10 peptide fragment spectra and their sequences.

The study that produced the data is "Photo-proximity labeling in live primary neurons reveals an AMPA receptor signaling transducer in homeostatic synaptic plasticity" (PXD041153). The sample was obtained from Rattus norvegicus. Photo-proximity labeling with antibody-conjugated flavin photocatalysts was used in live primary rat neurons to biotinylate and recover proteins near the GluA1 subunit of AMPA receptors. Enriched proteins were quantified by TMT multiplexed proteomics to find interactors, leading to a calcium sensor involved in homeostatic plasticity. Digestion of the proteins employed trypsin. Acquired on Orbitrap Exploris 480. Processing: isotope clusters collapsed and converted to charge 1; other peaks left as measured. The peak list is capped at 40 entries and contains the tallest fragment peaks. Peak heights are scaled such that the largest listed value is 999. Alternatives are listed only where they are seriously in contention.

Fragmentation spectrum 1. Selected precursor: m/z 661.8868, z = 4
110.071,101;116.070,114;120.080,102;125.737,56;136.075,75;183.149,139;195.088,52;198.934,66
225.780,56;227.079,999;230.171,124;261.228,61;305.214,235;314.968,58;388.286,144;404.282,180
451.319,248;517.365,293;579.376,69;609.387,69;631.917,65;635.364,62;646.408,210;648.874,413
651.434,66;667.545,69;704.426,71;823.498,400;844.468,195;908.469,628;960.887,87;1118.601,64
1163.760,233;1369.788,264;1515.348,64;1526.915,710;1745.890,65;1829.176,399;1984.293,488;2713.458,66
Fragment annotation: 451.32 (y1), 579.38 (y2), 823.50 (y4), 1526.92 (y8), 404.28 (b1), 517.37 (b2), 646.41 (b3), 908.47 (b5), 1118.60 (b7), 844.47 (b5-CH4SO), 704.43 (int(PSSK(tmtpro))), 120.08 (imm F), 305.21 (tag ion)
Peptide candidates: {"(tmtpro)-VLEM(ox)DPLPSSK(tmtpro)PFQK(tmtpro)": "very strong"}
Molecular formula: C102[13C]21H201N21[15N]6O33S; Matched intensity: 43%; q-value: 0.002

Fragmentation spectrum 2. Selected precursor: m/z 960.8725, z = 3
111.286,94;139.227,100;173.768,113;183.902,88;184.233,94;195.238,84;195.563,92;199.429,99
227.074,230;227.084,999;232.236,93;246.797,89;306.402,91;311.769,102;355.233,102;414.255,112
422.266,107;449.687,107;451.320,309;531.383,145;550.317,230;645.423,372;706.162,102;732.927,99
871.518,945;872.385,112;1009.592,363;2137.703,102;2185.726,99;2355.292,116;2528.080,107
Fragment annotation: 451.32 (y1), 1009.59 (y6), 531.38 (b2), 645.42 (b3), 871.52 (b5), 355.23 (int(QIL))
Peptide candidates: {"(tmtpro)-LLNPEVEAEQILMSPNSFIK(tmtpro)": "strong"}
Molecular formula: C118[13C]14H216N26[15N]4O38S; Matched intensity: 38%; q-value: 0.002

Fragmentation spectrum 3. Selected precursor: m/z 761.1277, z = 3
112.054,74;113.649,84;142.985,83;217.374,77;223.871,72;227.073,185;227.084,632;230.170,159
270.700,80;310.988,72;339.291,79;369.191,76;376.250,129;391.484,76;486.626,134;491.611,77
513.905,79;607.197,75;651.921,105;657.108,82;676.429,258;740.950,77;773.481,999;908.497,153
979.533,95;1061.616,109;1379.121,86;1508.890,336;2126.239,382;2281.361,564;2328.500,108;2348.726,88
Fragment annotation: 676.43 (y4), 773.48 (y5), 651.92 (y7++), 376.25 (b1), 908.50 (b7), 979.53 (b8), 1508.89 (b10), 2281.36 (precursor)
Peptide candidates: {"(tmtpro)-AASSISSAPK(tmtpro)PPAGK(tmtpro)": "strong"}
Molecular formula: C83[13C]21H176N20[15N]6O29; Matched intensity: 46%; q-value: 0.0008

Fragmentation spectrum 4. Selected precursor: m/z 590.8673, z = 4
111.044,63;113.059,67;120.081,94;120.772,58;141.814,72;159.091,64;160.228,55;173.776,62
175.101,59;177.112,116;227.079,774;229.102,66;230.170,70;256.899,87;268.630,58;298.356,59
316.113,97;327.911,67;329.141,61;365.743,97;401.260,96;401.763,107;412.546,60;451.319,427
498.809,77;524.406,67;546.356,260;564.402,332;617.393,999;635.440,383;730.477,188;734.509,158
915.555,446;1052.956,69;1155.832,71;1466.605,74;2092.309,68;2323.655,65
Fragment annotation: 451.32 (y1), 564.40 (y2), 635.44 (y3), 734.51 (y4), 546.36 (b3), 617.39 (b4), 730.48 (b5), 915.56 (b8), 316.11 (int(DAE))
Peptide candidates: {"(tmtpro)-AVAAIAGGLVDAEALVALK(tmtpro)": "strong"}
Molecular formula: C95[13C]14H188N22[15N]4O30; Matched intensity: 54%; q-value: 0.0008

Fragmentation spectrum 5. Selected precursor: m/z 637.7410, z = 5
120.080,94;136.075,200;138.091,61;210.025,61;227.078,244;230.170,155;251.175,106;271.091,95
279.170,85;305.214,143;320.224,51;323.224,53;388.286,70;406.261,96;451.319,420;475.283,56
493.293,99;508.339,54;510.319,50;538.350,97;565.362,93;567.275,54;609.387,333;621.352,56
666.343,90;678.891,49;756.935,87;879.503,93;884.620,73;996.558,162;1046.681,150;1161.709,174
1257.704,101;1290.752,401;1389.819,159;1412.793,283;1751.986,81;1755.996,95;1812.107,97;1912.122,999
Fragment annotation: 451.32 (y1), 1046.68 (y3), 1161.71 (y4), 1290.75 (y5), 1389.82 (y6), 406.26 (b1), 493.29 (b2), 621.35 (b3), 475.28 (b2-H2O), 136.08 (imm Y), 305.21 (tag ion)
Peptide candidates: {"(tmtpro)-TSQNSELNNM(ox)QDLVEDYK(tmtpro)K(tmtpro)": "strong"}
Molecular formula: C117[13C]21H225N29[15N]6O47S; Matched intensity: 33%; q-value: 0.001

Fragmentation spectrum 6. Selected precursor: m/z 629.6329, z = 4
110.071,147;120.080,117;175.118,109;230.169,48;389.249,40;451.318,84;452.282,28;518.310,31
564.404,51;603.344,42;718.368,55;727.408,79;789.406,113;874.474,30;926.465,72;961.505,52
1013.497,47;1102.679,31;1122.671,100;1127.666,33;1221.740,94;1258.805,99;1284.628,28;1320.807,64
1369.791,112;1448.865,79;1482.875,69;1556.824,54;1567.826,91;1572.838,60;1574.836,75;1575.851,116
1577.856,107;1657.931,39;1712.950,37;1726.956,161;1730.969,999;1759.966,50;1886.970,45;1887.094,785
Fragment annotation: 451.32 (y1), 564.40 (y2), 1122.67 (b4), 1221.74 (b5), 1320.81 (b6), 1448.87 (b7), 120.08 (imm F)
Peptide candidates: {"(tmtpro)-K(tmtpro)QQEVVQIDQFLK(tmtpro)": "strong"}
Molecular formula: C96[13C]21H194N22[15N]6O31; Matched intensity: 13%; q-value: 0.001

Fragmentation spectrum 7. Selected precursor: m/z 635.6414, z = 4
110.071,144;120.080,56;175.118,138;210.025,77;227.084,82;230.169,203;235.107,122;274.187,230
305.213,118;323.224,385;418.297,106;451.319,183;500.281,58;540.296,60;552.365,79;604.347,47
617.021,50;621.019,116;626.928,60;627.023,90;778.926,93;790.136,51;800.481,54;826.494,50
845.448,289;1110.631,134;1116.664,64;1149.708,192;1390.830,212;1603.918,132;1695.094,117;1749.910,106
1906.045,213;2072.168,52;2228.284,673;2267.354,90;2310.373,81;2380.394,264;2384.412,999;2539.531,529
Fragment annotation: 175.12 (y1), 274.19 (y2), 500.28 (y4), 845.45 (y7), 1390.83 (y9), 418.30 (b1), 1149.71 (b5), 1695.09 (b7), 2539.53 (precursor), 120.08 (imm F), 305.21 (tag ion)
Peptide candidates: {"(tmtpro)-LSK(tmtpro)PDLK(tmtpro)PFTPEVR": "strong"}
Molecular formula: C99[13C]21H198N22[15N]6O30; Matched intensity: 30%; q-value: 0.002

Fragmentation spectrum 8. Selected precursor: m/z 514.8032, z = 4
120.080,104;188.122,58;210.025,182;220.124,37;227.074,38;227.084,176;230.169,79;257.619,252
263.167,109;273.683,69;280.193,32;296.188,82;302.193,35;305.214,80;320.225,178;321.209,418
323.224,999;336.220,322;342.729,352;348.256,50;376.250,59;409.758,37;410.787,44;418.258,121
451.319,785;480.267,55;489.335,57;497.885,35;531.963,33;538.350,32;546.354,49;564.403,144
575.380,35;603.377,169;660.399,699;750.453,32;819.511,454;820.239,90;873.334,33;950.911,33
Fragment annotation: 451.32 (y1), 564.40 (y2), 376.25 (b1), 489.34 (b2), 546.35 (b3), 603.38 (b4), 660.40 (b5), 348.26 (a1), 575.38 (a4), 305.21 (tag ion)
Peptide candidates: {"(tmtpro)-AIGGGLSSVGGGSSTIK(tmtpro)": "strong"}
Molecular formula: C76[13C]14H156N20[15N]4O29; Matched intensity: 32%; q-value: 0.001

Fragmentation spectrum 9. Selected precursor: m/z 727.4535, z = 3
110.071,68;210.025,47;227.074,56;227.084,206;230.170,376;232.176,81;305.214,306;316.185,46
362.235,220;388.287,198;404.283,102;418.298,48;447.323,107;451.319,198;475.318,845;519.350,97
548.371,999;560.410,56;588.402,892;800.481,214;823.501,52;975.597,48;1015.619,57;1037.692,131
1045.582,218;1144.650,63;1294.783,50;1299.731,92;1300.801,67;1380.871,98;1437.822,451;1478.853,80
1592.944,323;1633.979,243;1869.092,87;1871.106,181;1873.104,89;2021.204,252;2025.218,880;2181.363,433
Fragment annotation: 451.32 (y1), 548.37 (y2), 1037.69 (y4), 519.35 (y4++), 1380.87 (y7), 1592.94 (y9), 362.24 (b1), 475.32 (b2), 588.40 (b3), 800.48 (b5), 447.32 (a2), 560.41 (a3), 305.21 (tag ion)
Peptide candidates: {"(tmtpro)-GLIPDTLEGK(tmtpro)PK(tmtpro)": "very strong"}
Molecular formula: C81[13C]21H173N17[15N]6O27; Matched intensity: 50%; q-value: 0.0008

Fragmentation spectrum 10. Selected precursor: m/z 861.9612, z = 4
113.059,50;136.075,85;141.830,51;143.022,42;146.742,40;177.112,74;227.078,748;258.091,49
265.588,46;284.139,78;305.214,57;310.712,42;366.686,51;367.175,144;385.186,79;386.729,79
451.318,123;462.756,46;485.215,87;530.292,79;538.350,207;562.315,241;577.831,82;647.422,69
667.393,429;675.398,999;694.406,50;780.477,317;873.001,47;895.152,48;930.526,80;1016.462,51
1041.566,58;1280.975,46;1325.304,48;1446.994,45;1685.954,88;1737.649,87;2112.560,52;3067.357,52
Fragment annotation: 451.32 (y1), 538.35 (y2), 667.39 (y3), 780.48 (y4), 562.32 (b2), 675.40 (b3), 1041.57 (b6-H2O), 258.09 (int(PC(cam))), 284.14 (int(PW)), 367.18 (int(PWT-H2O)), 385.19 (int(PWT)), 485.22 (int(PC(cam)IN)), 136.08 (imm Y), 305.21 (tag ion)
Peptide candidates: {"(tmtpro)-EQIPWTLIDFYDNQPC(cam)INLIESK(tmtpro)": "strong"}
Molecular formula: C145[13C]14H244N32[15N]4O46S; Matched intensity: 57%; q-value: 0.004